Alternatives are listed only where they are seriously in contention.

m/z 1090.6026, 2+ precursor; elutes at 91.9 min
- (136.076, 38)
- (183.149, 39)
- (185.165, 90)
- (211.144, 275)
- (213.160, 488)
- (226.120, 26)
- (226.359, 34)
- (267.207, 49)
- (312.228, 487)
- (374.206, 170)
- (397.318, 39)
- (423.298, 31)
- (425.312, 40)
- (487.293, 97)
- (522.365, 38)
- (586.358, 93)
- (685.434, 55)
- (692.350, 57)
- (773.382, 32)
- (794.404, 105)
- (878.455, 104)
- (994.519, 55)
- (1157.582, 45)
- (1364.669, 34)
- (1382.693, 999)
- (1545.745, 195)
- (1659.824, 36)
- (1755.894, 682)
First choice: LVVLPLYPQYSISTTGSSVR (90%)
Elemental formula: C100H162N24O30
Monoisotopic mass: 2179.1889 Da
Matched intensity: 93%
Cleavages seen: 9 of 19
Peak identities:
136.076 imm. Y
183.149 int(LP-28)
185.165 a2
211.144 int(LP)
213.160 b2
226.120 int(PQ)
312.228 b3
374.206 int(PLY)
397.318 a4
423.298 int(VLPL)
425.312 b4
487.293 int(LPLY)
522.365 b5
773.382 y14(2+)
794.404 y8
878.455 y16(2+)
994.519 y10
1157.582 y11
1364.669 y13-18
1382.693 y13
1545.745 y14
1755.894 y16

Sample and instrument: Sample source (organism): Solanum lycopersicum. The sample: strain: Micro-Tom; material: stamens from 10 mm floral buds. The peptides come from proteins digested with trypsin. Tandem mass spectra were obtained on Q Exactive.